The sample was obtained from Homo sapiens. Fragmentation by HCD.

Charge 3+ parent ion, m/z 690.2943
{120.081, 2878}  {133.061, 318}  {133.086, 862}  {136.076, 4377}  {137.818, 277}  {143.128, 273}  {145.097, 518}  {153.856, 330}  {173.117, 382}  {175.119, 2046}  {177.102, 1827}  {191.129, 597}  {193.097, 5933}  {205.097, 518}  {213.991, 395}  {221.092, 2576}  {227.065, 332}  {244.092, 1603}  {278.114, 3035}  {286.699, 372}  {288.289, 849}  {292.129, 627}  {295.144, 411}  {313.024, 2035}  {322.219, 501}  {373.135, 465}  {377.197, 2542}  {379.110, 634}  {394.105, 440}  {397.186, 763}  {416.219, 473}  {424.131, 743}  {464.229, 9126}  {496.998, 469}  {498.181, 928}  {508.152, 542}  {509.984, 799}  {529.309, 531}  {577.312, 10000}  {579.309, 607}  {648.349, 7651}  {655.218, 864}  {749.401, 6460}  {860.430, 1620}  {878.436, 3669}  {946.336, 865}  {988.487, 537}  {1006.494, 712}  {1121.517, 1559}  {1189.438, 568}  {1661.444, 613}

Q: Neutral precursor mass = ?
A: Computed: 2067.861 Da. Method: (m/z − 1.00728) × 3.

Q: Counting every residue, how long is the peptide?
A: Its length is 17 residues.

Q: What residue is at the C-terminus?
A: Arginine, symbol R.

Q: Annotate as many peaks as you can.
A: 120.081 is imm. F | 136.076 is imm. Y | 175.119 is y1 | 177.102 is internal GF-28 | 193.097 is a2 | 205.097 is internal GF | 221.092 is b2 | 244.092 is internal QD | 292.129 is internal YQ | 373.135 is internal DQE | 377.197 is y3 | 464.229 is y4 | 577.312 is y5 | 648.349 is y6 | 749.401 is y7 | 860.430 is y8-18 | 878.436 is y8 | 988.487 is y9-18 | 1006.494 is y9 | 1121.517 is y10

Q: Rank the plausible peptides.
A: {"YGFC[Carbamidomethyl]EYQDQETALSAMR": 0.99}

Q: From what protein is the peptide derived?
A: Cleavage stimulation factor subunit 2 (CSTF2, P33240), residues 59 to 75 (other genes whose proteins hold it: 1).

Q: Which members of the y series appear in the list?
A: y1, y3, y4, y5, y6, y7, y8, y9 and y10.